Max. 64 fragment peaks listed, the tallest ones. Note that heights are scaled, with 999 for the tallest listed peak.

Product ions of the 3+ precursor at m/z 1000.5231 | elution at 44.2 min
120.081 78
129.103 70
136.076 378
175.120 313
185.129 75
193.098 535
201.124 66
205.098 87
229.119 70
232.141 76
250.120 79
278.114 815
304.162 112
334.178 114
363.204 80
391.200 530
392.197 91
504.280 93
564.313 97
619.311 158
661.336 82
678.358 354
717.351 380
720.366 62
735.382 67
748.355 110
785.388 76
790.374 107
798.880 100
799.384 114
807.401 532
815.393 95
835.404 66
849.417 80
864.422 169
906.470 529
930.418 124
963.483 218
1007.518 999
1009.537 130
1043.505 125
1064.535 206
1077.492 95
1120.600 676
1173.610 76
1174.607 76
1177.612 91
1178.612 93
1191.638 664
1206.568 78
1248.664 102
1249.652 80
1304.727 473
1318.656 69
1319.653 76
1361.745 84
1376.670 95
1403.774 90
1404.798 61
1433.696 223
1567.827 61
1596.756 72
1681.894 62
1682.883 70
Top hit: (+57.02)-YGLLDESQNKLDYVLALTVENFLER (0.70) or anything else (0.30)
Observed mass: 2998.547 Da
Peaks accounted for:
175.120 → y1+
304.162 → y2+
564.313 → y4+
678.358 → y5+
807.401 → y6+
906.470 → y7+
1007.518 → y8+
1120.600 → y9+
1191.638 → y10+
1304.727 → y11+
1681.894 → y14+
278.114 → b2+
391.200 → b3+
504.280 → b4+
619.311 → b5+
748.355 → b6+
1077.492 → b9+
1318.656 → b11+
1433.696 → b12+
717.351 → b12++
1596.756 → b13+
798.880 → b13++
661.336 → y5-NH3+
790.374 → y6-NH3+
1174.607 → y10-NH3+
193.098 → a1+
250.120 → a2+
363.204 → a3+
185.129 → int LA
201.124 → int TV
229.119 → int LD
120.081 → F immonium
136.076 → Y immonium
799.384 → b13++ M+1
1319.653 → b11+ M+1

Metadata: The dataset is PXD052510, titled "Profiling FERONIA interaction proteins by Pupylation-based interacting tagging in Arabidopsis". organism=Arabidopsis thaliana. Conditions of this sample: strain: Col-0; extract: anti-FLAG immunoprecipitation of pupylated proteins. Enzyme used for proteolysis: trypsin. Mass spectrometer Orbitrap Fusion Lumos, fragmentation HCD.